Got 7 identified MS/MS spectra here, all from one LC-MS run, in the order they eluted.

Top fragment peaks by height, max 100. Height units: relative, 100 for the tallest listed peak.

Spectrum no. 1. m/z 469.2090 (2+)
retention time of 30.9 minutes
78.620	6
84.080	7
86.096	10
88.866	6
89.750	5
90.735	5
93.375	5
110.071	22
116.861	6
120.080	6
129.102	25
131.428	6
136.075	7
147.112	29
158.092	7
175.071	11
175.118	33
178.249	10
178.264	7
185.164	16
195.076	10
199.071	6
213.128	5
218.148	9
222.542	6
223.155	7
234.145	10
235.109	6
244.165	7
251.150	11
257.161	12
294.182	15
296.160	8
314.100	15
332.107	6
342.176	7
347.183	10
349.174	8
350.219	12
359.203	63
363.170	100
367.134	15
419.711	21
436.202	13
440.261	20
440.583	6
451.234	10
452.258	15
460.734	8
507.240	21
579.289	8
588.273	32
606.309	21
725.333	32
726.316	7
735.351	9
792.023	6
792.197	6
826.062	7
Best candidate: DSEVASSDK
Posterior probability: 0.99
Molecular formula: C36H60N10O19
Precursor error: -0.2 ppm
Share of listed intensity explained: 20%
Explained peaks: imm(K-NH3) at 84.080, y1-H2O at 129.102, y1 at 147.112, a2 at 175.071, b3-H2O at 314.100, b3 at 332.107, y3 at 349.174, y4 at 436.202, y5 at 507.240, y6 at 606.309, y7 at 735.351

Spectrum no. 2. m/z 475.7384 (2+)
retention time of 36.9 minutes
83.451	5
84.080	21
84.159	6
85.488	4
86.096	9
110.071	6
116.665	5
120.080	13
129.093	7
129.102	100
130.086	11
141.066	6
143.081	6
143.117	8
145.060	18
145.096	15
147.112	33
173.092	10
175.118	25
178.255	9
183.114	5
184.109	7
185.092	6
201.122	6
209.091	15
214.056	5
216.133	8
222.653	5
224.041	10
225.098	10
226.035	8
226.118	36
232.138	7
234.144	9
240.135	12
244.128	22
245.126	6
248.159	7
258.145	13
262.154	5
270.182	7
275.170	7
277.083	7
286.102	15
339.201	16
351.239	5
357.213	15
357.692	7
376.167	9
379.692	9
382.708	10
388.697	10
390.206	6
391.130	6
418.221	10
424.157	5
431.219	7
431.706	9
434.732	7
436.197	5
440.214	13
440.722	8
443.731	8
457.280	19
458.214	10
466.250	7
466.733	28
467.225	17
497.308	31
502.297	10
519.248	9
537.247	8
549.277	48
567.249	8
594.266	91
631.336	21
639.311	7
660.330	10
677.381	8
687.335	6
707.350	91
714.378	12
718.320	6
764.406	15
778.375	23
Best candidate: DKLGTC[+71.0371]SR
Posterior probability: 0.90
Explained peaks: imm(K-NH3) at 84.080, imm(L/I) at 86.096, y1 at 175.118, a2 at 216.133, b2-H2O at 226.118, b2 at 244.128, y2-NH3 at 245.126, b5++ at 258.145, y2 at 262.154, b3-H2O at 339.201, b3 at 357.213, y7++ at 418.221, y3 at 436.197, precursor-H2O++ at 466.733, precursor-NH3++ at 467.225, y4 at 537.247, y5 at 594.266, y6 at 707.350

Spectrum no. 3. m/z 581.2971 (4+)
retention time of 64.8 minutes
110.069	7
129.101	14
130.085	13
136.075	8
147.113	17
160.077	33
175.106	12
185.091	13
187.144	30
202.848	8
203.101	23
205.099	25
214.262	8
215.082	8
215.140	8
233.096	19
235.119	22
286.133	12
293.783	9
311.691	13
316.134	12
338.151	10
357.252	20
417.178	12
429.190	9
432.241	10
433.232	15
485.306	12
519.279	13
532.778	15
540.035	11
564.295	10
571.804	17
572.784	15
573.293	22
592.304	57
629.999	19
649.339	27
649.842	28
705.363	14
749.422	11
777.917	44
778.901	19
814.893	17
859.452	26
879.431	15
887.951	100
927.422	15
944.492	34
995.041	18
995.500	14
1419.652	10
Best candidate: MTTTIGYGSLHAGSHSVHGAPLK
Posterior probability: 0.90
Molecular formula: C101H160N30O31S
Precursor error: +0.3 ppm
Share of listed intensity explained: 70%
Explained peaks: imm(H) at 110.069, y1-H2O at 129.101, y1-NH3 at 130.085, imm(Y) at 136.075, y1 at 147.113, internal TT-CO at 175.106, internal TT-H2O at 185.091, internal TI-CO at 187.144, internal TT at 203.101, a2 at 205.099, b2-H2O at 215.082, internal TI at 215.140, b2 at 233.096, y6++ at 311.691, b3-H2O at 316.134, y3 at 357.252, b4-H2O at 417.178, y13+++ at 433.232, y5 at 485.306, y12-H2O++ at 571.804, b11-H2O++ at 572.784, y17+++ at 573.293, y18+++ at 592.304, y19+++ at 629.999, y13++ at 649.339, y13++ M+1 at 649.842, y16++ at 777.917, y17++ at 859.452, y18-NH3++ at 879.431, y18++ at 887.951, y19++ at 944.492

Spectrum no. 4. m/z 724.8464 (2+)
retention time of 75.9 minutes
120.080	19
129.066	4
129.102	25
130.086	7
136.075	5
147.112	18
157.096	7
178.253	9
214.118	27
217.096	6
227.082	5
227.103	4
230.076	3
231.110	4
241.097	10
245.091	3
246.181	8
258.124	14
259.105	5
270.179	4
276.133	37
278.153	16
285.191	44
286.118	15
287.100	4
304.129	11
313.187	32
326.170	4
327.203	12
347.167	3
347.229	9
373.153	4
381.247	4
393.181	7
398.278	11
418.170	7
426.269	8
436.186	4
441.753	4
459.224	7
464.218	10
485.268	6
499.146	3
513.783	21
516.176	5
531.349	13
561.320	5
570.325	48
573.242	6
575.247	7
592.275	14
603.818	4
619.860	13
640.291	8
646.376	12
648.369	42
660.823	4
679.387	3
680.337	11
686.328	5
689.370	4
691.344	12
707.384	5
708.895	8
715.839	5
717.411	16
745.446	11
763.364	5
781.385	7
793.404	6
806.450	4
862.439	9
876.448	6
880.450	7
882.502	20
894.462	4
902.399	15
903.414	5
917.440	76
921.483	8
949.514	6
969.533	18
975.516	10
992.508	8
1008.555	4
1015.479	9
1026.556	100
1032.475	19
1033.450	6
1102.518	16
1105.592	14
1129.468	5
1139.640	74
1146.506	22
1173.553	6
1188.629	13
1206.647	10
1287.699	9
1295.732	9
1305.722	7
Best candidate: GAFASLSELHC[+71.0371]DK
Posterior probability: 0.90
Explained peaks: imm(F) at 120.080, b2 at 129.066, y1-H2O at 129.102, y1-NH3 at 130.086, y1 at 147.112, b3-H2O at 258.124, b3 at 276.133, b4 at 347.167, y3-H2O at 418.170, y3 at 436.186, y4 at 573.242, y11++ at 660.823, y5 at 686.328, precursor-H2O++ at 715.839, b8 at 763.364, b9 at 876.448, y7 at 902.399, y8 at 1015.479, y9 at 1102.518, y10 at 1173.553

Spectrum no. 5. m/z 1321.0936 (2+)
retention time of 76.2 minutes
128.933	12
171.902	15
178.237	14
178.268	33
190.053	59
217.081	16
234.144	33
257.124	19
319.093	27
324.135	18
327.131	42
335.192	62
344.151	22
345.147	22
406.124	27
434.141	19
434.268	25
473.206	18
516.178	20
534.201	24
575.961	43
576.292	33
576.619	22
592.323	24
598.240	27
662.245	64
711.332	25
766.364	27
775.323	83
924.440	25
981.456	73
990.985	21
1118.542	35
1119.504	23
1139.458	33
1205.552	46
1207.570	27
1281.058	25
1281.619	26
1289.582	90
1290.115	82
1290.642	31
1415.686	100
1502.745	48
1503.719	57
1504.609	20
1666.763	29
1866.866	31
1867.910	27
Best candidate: [+42.0106]-M[+15.9949]ESQQLSNYSPISHGSAC[+71.0371]ASVTSK
Posterior probability: 0.90
Explained peaks: b1 at 190.053, internal ES at 217.081, y2 at 234.144, internal QQ at 257.124, b2 at 319.093, y3 at 335.192, b3 at 406.124, y4 at 434.268, b4-H2O at 516.178, y6 at 592.323, b5-CH4SO at 598.240, b5 at 662.245, b6-CH4SO at 711.332, y7 at 766.364, b6 at 775.323, y9 at 924.440, y10 at 981.456, y11 at 1118.542, b9 at 1139.458, y12 at 1205.552, y14 at 1415.686, y15 at 1502.745, y18 at 1866.866

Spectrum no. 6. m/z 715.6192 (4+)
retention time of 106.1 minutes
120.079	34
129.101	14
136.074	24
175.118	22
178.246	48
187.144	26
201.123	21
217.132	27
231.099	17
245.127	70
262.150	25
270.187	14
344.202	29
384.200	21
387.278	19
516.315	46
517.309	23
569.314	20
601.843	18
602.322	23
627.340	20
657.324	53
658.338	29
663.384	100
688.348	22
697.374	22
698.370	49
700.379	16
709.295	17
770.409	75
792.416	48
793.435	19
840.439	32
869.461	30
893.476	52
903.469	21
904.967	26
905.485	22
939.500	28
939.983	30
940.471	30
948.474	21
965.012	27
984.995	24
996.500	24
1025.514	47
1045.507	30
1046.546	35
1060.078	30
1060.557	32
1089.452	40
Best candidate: KAAEEAGIVANFIHLDESATEFEVLR
Posterior probability: 0.99
Molecular formula: C127H199N33O42
Precursor error: +0.9 ppm
Share of listed intensity explained: 42%
Explained peaks: imm(F) at 120.079, y1 at 175.118, internal TE at 231.099, y3 at 387.278, y4 at 516.315, b7 at 657.324, y5 at 663.384, b8 at 770.409, y6 at 792.416, b16++ at 840.439, b9 at 869.461, y7 at 893.476, y15++ at 903.469, b17++ at 904.967, b18-NH3++ at 939.983, b18++ at 948.474, b20-H2O++ at 1025.514

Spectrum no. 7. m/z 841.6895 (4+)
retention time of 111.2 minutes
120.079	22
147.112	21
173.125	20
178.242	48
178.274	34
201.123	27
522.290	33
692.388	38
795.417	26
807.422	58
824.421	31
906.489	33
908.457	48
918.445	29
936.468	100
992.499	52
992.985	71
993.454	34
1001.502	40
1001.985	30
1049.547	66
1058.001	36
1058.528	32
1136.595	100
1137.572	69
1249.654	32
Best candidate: GKEEHVLIFDLGGGTFDVSLLSIEDGIFEVK
Posterior probability: 0.90
Molecular formula: C154H239N35O49
Precursor error: +0.1 ppm
Share of listed intensity explained: 68%
Explained peaks: imm(F) at 120.079, y1 at 147.112, internal SL at 201.123, y4 at 522.290, y6 at 692.388, y7 at 807.422, b8 at 906.489, b17++ at 908.457, y8-H2O at 918.445, y8 at 936.468, b19-H2O++ at 992.499, b19-NH3++ at 992.985, b19++ at 1001.502, y9 at 1049.547, y10 at 1136.595, y11 at 1249.654

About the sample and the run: Experimental condition: organism: Saccharomyces cerevisiae. The protein sample was treated with trypsin for digestion. Ion dissociation was performed by HCD.